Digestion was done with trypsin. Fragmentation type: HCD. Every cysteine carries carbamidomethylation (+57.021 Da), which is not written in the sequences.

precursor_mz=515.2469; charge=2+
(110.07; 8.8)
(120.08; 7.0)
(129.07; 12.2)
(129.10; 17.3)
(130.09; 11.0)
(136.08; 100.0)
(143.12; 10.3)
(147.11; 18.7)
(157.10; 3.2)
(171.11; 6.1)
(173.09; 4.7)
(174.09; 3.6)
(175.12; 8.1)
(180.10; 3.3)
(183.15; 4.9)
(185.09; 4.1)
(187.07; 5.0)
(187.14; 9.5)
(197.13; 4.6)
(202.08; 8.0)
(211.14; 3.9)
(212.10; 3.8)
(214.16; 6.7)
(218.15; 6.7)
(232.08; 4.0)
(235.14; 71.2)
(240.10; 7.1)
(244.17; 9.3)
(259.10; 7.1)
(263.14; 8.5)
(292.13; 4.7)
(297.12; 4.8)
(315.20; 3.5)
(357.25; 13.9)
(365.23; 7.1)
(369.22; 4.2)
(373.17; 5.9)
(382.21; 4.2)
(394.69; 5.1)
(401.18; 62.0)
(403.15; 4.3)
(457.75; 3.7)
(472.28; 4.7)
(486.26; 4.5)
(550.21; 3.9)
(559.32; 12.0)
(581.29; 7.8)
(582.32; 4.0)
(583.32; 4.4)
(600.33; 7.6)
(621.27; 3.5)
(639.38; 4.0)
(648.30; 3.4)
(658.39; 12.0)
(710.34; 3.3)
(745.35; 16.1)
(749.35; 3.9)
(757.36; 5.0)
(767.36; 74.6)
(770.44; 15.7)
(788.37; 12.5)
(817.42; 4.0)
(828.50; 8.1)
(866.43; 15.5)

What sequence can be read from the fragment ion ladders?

The precursor m/z of 515.2469 at charge 2+ translates to a neutral mass of 1028.479 Da.

y series from the C-terminal end, starting value H2O + H+ (19.018):
y1 147.11: +128.09 = K
y2 218.15: +71.04 = A
y(n) 581.29: +363.14 = a gap of unknown composition
y(n) 710.34: +129.05 = E
y(n) 767.36: +57.02 = G
y(n) 866.43: +99.07 = V
Difference between MH+ and the last y ion: 163.06 = Y

Result: YVGE[363.14 Da]AK, incomplete where a mass is shown.

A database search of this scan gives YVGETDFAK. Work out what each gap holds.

TDF weighs 363.143, for the gap of 363.14.
Total: 1028.481 Da calculated, 1028.479 Da from the precursor.

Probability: 99%
Identified fragments: imm F 120.08, y1-H2O 129.10, y1-NH3 130.09, imm Y 136.08, y1 147.11, internal-VG 157.10, internal-GE 187.07, y2 218.15, a2 235.14, b2 263.14, internal-GETD 403.15, y5 581.29, y6 710.34, y7-H2O 749.35, y7 767.36, y8 866.43